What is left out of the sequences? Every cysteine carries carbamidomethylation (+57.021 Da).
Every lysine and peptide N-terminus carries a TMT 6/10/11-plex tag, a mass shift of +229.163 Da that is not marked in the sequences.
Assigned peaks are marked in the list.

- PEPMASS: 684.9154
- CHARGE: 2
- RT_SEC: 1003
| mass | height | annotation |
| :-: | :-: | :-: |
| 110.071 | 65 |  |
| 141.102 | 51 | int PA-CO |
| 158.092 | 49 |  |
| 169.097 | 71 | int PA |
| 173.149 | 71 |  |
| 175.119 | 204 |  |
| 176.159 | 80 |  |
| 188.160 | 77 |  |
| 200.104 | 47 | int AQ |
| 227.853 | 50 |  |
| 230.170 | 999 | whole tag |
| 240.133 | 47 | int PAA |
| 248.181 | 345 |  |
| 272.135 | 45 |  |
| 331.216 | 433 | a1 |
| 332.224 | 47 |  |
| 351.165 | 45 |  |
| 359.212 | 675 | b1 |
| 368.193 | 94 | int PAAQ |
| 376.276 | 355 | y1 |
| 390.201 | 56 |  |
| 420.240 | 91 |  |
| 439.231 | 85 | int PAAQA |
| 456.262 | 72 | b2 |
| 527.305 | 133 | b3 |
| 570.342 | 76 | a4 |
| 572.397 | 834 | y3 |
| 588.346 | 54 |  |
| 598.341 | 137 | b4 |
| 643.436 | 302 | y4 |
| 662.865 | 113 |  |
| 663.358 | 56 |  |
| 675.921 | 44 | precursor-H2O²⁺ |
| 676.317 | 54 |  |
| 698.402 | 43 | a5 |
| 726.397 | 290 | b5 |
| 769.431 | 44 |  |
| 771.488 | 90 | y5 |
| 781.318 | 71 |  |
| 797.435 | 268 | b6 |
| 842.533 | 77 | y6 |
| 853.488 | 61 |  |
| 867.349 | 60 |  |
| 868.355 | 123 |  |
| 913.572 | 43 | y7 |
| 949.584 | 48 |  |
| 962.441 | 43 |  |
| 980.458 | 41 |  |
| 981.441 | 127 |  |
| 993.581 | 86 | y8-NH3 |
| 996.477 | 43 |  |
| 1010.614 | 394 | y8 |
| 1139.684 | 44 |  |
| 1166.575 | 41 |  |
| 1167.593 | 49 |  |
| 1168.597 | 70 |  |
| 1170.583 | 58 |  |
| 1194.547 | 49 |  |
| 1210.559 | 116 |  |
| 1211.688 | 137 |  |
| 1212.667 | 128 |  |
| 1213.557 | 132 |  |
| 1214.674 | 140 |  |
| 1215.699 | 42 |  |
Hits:
  EPAAQAPVK	secure, 99%
Modified residues: only the fixed ones | Mass error: -1.2 ppm | Backbone bonds with an ion: 7 of 8 | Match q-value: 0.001 | Residues whose order the peaks leave open: P7-V8

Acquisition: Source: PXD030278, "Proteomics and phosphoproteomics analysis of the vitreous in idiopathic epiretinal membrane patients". Organism(s): Homo sapiens. Conditions of this sample: material: vitreous humor. The peptides come from proteins digested with trypsin. Acquired on Orbitrap Exploris 480 with HCD.